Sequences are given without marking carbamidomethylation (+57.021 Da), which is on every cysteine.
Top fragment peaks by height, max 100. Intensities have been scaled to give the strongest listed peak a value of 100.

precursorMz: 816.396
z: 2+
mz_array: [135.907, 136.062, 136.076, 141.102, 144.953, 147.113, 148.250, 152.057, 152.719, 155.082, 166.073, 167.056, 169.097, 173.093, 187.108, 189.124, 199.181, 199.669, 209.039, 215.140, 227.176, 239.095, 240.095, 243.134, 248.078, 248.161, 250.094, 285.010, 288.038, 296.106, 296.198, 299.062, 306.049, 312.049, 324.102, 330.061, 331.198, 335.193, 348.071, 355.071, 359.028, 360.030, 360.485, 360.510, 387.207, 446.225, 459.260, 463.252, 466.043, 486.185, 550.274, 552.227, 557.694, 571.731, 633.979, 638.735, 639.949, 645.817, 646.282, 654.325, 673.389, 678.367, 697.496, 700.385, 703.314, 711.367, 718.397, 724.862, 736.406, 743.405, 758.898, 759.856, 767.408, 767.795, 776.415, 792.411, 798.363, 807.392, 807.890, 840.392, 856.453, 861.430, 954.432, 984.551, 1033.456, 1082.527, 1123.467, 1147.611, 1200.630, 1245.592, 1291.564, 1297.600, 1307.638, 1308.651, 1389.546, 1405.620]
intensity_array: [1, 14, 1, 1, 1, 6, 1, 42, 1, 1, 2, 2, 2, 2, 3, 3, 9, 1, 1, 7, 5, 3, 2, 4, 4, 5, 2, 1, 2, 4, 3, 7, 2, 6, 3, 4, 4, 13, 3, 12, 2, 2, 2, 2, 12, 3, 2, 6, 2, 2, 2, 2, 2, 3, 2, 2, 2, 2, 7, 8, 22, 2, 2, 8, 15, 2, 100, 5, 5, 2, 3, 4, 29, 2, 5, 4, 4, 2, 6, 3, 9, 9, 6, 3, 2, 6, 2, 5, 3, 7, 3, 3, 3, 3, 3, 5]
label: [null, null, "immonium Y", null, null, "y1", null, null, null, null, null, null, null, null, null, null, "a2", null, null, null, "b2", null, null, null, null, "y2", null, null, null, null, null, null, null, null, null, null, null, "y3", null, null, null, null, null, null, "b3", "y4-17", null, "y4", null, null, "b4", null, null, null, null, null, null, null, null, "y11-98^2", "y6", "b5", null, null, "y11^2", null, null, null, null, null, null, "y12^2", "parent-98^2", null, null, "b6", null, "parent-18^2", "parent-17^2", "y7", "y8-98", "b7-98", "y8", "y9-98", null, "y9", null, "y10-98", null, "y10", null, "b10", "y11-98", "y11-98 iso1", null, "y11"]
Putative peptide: LLCYKNS[Phospho]PIQSTK, 99%
Chemical formula: C68H115N18O24PS; Monoisotopic mass: 1630.7790 Da; Matched intensity: 39%; Neutral mass: 1630.777 Da

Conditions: Species listed for the study: Saccharomyces cerevisiae and Homo sapiens. Recorded for this sample: extract: phosphopeptides (Fe(III)-IMAC enrichment). Note that the instrument was Orbitrap Fusion Lumos.